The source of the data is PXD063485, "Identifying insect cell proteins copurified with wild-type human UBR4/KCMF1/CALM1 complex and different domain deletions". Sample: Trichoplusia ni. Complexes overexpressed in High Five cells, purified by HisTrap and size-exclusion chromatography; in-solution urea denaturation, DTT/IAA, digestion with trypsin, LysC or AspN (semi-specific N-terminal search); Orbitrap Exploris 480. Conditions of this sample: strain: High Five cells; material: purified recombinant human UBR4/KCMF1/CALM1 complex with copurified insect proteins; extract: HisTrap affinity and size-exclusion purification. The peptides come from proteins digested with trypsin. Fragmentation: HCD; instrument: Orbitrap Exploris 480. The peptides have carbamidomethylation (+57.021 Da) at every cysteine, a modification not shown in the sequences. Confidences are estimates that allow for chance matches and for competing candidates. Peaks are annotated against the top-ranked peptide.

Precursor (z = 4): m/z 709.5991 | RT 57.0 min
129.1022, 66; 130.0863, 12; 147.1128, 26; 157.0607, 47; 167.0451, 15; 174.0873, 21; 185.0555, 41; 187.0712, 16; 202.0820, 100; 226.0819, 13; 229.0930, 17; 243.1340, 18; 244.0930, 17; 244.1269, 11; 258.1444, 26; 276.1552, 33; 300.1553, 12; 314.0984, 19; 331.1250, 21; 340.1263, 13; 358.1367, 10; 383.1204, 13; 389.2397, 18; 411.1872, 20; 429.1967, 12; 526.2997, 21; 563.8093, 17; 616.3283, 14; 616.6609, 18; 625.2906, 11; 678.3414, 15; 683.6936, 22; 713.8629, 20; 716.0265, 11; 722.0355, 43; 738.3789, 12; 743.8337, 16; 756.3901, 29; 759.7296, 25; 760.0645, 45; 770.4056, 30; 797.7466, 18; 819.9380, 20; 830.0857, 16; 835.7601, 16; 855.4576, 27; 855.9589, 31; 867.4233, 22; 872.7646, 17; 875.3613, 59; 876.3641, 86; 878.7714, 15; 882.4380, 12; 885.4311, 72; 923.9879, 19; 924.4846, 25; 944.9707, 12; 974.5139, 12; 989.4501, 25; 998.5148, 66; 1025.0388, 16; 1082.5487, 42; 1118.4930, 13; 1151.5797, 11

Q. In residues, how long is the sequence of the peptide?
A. Its length is 25 residues.

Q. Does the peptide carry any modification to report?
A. Negative.

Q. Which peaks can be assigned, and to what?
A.
  147.1128 y1
  276.1552 y2
  389.2397 y3
  526.2997 y4
  756.3901 y6
  885.4311 y7
  998.5148 y8
  563.8093 y9^2
  678.3414 y11^2
  713.8629 y12^2
  770.4056 y13^2
  819.9380 y14^2
  855.4576 y15^2
  923.9879 y16^2
  616.3283 y16^3
  974.5139 y17^2
  1025.0388 y18^2
  683.6936 y18^3
  1082.5487 y19^2
  722.0355 y19^3
  759.7296 y20^3
  797.7466 y21^3
  835.7601 y22^3
  878.7714 y23^3
  202.0820 b2
  331.1250 b3
  129.1022 y1-H2O
  130.0863 y1-NH3
  258.1444 y2-H2O
  738.3789 y6-H2O
  867.4233 y7-H2O
  185.0555 b2-NH3
  314.0984 b3-NH3
  174.0873 a2
  226.0819 internal-NE-H2O
  229.0930 internal-NN
  243.1340 internal-IE
  244.0930 internal-NE
  340.1263 internal-NEN-H2O
  358.1367 internal-NEN
  616.6609 y16^3 M+1
  760.0645 y20^3 M+1
  855.9589 y15^2 M+1
  924.4846 y16^2 M+1

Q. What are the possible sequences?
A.
1) SNENNLDTTHAVLANDKIETEHIEK | 99%

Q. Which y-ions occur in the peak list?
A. y1, y2, y3, y4, y6, y7, y8, y9, y11, y12, y13, y14, y15, y16, y17, y18, y19, y20, y21, y22 and y23.

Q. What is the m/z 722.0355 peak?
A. Ion: y19^3. m/z: 722.0355. Corresponds to the last 19 residues (DTTHAVLANDKIETEHIEK), charge 3+.

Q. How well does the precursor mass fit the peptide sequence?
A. We calculate m/z 709.5993, so the error is -0.3 ppm.